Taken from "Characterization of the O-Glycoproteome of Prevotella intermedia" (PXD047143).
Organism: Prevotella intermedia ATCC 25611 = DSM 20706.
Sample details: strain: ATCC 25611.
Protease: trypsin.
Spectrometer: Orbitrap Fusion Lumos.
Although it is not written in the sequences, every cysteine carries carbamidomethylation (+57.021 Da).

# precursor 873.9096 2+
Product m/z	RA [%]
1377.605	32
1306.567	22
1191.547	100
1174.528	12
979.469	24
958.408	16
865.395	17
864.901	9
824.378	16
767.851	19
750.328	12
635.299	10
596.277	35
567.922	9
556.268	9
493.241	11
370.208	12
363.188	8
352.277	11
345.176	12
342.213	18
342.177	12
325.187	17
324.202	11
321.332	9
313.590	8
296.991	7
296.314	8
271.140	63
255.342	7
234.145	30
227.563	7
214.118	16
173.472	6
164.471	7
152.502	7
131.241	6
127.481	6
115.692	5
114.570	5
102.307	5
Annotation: 214.118 = b2, 234.145 = y2, 271.140 = b3, 342.177 = internal NGVA, 342.213 = a4, 345.176 = y3-H2O, 363.188 = y3, 370.208 = b4, 556.268 = b6, 596.277 = y11^2, 635.299 = y6, 750.328 = y7, 824.378 = y16^2, 864.901 = parent-H2O^2, 865.395 = parent-NH3^2, 979.469 = y9, 1174.528 = y11-NH3, 1191.547 = y11, 1306.567 = y12, 1377.605 = y13
Match: VNGVADPDTKDNSAESK - 0.99
PTMs: none
Mass error: -1.2 ppm
Intensity explained: 71%
Bond coverage: 11 of 16
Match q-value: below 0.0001